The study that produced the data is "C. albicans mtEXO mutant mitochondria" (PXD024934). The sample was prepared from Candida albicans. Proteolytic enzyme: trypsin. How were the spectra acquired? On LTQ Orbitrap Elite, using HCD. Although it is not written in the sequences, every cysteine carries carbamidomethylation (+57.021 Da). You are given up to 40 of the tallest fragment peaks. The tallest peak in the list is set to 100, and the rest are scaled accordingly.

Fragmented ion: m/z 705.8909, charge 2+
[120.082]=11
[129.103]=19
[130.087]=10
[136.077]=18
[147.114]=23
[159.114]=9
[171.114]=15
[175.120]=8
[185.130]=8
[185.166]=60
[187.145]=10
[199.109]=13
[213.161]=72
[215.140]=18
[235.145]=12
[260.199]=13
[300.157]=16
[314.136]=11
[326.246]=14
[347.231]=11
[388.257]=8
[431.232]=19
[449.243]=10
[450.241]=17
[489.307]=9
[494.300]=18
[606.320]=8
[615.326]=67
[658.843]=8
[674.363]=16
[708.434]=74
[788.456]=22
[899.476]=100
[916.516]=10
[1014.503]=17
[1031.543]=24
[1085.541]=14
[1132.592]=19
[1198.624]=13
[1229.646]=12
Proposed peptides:
#1 IVLADPQGSGLANR	0.90
Modified residues: none
Monoisotopic mass: 1409.7627 Da
Share of listed intensity explained: 45%
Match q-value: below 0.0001
Precursor neutral mass: 1409.767 Da
Residues whose order the peaks leave open: I1-V2, P6-Q7, G8-N13
Ions assigned: y1 (175.120) | y7 (674.363) | y9 (899.476) | y9^2+ (450.241) | y10 (1014.503) | y11 (1085.541) | y12 (1198.624) | b2 (213.161) | b3 (326.246) | b5-H2O (494.300) | a2 (185.166) | int GL (171.114) | int LA (185.130) | int LAD (300.157)